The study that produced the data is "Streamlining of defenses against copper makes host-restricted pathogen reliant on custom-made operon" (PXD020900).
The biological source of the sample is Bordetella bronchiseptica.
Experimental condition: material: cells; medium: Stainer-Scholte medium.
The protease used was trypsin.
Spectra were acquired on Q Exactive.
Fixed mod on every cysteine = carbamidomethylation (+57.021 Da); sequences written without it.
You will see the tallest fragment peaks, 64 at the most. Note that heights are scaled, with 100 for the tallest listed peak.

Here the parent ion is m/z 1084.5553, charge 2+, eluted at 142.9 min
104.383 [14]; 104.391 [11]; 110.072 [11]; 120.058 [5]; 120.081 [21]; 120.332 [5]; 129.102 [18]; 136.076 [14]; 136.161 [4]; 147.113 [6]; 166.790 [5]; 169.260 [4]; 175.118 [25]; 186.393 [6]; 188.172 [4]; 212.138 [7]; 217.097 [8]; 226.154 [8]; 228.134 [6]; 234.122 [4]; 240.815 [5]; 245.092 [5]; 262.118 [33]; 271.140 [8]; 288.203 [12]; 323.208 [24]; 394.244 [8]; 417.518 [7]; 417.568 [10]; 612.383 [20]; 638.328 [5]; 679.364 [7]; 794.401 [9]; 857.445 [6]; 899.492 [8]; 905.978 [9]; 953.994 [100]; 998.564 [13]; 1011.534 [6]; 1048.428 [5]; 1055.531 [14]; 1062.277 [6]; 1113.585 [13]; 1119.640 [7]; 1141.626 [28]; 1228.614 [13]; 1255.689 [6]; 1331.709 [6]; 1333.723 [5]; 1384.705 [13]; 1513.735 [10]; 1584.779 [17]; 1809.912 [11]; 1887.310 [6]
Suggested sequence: FNPPKAEGVDDVTGEPLVQR
Reliability: confident
Close rivals: none
Modified residues: none | Precursor error: +2.4 ppm | Explained intensity: 56% | Bonds covered: 11 of 19 | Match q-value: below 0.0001 | Neutral mass: 2167.096 Da | Residues whose order the peaks leave open: F1-N2, P4-K5, G8-V9, T13-E15, P16-Q19
Annotation:
ion	m/z
y18++	953.994
b2+	262.118
y1+	175.118
internal-PPK	323.208
imm(F)	120.081
y5+	612.383
y15+	1584.779
y9+	998.564
y10+	1113.585
y11+	1228.614
y13+	1384.705
y17+	1809.912
y14+	1513.735
y8+	899.492
internal-PK	226.154
internal-PPKA	394.244
internal-VQ	228.134
b2-NH3+	245.092
b6-NH3+	638.328
a2+	234.122